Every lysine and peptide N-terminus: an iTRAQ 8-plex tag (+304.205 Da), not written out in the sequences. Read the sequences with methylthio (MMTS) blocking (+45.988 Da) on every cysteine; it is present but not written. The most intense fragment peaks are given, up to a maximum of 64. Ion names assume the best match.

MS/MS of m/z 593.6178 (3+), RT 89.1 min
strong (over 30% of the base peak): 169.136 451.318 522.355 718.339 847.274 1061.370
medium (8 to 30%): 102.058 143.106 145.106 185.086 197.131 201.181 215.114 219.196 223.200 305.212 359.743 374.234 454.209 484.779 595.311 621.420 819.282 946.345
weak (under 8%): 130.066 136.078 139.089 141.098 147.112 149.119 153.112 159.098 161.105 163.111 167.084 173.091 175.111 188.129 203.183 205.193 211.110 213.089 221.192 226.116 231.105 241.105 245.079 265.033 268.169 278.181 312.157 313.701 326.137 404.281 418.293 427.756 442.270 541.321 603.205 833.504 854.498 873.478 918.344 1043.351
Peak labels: {"int. DE": 245.079, "int. CD": 265.033, "cleaved tag": 305.212, "int. VDP": 312.157, "y4++": 359.743, "y1+": 451.318, "b1+": 454.209, "y2+": 522.355, "b2+": 603.205, "y3+": 621.420, "a4+": 819.282, "y5+": 833.504, "b4+": 847.274, "a5+": 918.344, "b5+": 946.345, "b6-H2O+": 1043.351, "b6+": 1061.370}
Putative IDs:
* CCDEVDPVAK [99%]
Modified residues: only the fixed ones
Chemical formula: C59[13C]14H123N17[15N]2O23S4
Precursor mass error: -0.9 ppm
Intensity explained: 48%
Stretches of unproven order: D3-E4

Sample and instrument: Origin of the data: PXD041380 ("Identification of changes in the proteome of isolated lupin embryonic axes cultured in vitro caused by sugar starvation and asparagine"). Species in the dataset: Lupinus albus and Lupinus mutabilis. Sample conditions: material: embryonic axes; time: 96 h in vitro culture; medium: Heller medium. The sample was digested using trypsin. Data acquired on Q Exactive.